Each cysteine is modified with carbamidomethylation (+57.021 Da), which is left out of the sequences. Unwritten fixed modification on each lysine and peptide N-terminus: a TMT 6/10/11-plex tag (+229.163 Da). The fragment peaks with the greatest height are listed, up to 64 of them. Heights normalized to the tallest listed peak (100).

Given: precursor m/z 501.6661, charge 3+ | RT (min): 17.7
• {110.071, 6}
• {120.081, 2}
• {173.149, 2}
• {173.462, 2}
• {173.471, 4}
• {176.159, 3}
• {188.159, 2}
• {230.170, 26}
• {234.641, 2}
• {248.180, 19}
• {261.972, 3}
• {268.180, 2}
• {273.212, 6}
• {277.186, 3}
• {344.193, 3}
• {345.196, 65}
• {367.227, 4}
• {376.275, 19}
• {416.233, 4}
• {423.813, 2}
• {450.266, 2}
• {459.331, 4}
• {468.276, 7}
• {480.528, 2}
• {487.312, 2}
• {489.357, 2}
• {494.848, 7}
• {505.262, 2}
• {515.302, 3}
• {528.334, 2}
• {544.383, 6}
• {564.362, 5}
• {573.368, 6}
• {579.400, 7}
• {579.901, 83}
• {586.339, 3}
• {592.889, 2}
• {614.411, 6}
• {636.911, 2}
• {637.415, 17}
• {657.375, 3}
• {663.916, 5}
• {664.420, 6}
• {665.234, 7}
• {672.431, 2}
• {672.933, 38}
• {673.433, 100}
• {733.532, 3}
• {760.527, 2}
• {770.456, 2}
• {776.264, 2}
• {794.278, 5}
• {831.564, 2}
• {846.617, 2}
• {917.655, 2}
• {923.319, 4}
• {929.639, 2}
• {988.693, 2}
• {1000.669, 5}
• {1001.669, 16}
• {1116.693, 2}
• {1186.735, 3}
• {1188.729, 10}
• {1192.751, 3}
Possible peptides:
  DAVAKAIK, low, 60%
  DAVAAKIK, low, 40%
Two adjacent residues could be the other way round.
Labelled peaks for the leading candidate: 230.170 -> intact tag | 345.196 -> b1 | 376.275 -> y1 | 416.233 -> b2 | 459.331 -> y4^2 | 487.312 -> a3 | 489.357 -> y2 | 494.848 -> y5^2 | 515.302 -> b3 | 544.383 -> y6^2 | 564.362 -> b7^2 | 579.901 -> y7^2 | 586.339 -> b4 | 917.655 -> y4 | 988.693 -> y5

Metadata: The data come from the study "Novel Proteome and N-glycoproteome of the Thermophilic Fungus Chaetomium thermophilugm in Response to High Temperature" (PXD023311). The sample derives from Thermochaetoides thermophila. Digestion of the proteins employed trypsin. The mass spectrometer used was Q Exactive Plus, with HCD as the fragmentation method.